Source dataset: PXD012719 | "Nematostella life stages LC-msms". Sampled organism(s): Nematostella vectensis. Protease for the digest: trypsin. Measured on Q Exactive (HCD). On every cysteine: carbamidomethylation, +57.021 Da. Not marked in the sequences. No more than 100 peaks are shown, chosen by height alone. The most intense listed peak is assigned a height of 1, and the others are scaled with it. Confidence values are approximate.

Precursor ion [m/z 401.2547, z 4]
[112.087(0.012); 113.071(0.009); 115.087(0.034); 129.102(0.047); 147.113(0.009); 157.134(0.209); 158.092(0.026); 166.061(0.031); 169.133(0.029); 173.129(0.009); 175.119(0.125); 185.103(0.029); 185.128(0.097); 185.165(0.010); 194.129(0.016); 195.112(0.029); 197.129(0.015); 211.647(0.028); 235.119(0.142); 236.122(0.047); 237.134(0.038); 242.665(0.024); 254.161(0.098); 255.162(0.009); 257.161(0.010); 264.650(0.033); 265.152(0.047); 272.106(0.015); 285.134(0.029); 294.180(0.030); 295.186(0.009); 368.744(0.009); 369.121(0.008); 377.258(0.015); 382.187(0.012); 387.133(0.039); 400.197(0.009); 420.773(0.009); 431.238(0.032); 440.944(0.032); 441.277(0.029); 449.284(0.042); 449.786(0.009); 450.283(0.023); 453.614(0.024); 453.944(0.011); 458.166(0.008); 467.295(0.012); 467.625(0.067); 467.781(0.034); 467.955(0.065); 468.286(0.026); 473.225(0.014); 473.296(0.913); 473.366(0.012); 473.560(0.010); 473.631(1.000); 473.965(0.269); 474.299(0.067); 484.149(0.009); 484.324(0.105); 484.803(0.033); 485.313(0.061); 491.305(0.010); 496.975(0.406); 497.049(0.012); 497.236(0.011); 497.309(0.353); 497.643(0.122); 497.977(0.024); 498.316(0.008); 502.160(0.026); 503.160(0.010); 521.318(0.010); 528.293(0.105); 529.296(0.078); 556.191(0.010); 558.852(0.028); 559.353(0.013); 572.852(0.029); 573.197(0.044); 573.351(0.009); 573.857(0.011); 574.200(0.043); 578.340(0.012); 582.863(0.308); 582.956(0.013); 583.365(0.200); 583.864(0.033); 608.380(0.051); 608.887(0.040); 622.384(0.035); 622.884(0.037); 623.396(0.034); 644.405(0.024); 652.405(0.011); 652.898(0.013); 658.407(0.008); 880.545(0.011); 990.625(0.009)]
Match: IAPRPVAGSLRPIVR [99%]
PTMs: none
Chemical formula: C72H128N24O17
Mass error: +0.5 ppm
Bonds covered: 10 of 14
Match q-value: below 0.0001
Observed mass: 1600.990 Da
Matched peaks: 175.119 (y1 +R), 484.324 (y4 +PIV), 242.665 (y4++), 377.258 (y6++ +LR), 420.773 (y7++ +S), 449.284 (y8++ +G), 484.803 (y9++ +A), 582.863 (y11++ +PV), 440.944 (y12+++ +R), 473.296 (y13+++ +P), 496.975 (y14+++ +A), 185.128 (b2 +IA), 158.092 (y1-NH3), 257.161 (y2-NH3), 467.295 (y4-NH3), 623.396 (y5-NH3), 368.744 (y6-NH3++), 652.405 (y12-NH3++), 157.134 (a2), 169.133 (int(PV-CO)), 197.129 (int(PV)), 254.161 (int(PR)), 450.283 (int(PRPV)), 521.318 (int(PRPVA)), 578.340 (int(PRPVAG)), 112.087 (imm(R-NH3)), 255.162 (int(PR) 13C), 441.277 (y12+++ 13C), 449.786 (y8++ 13C), 473.631 (y13+++ 13C), 473.965 (y13+++ 13C2), 474.299 (y13+++ 13C3), 497.309 (y14+++ 13C), 497.643 (y14+++ 13C2), 497.977 (y14+++ 13C3), 583.365 (y11++ 13C), 583.864 (y11++ 13C2)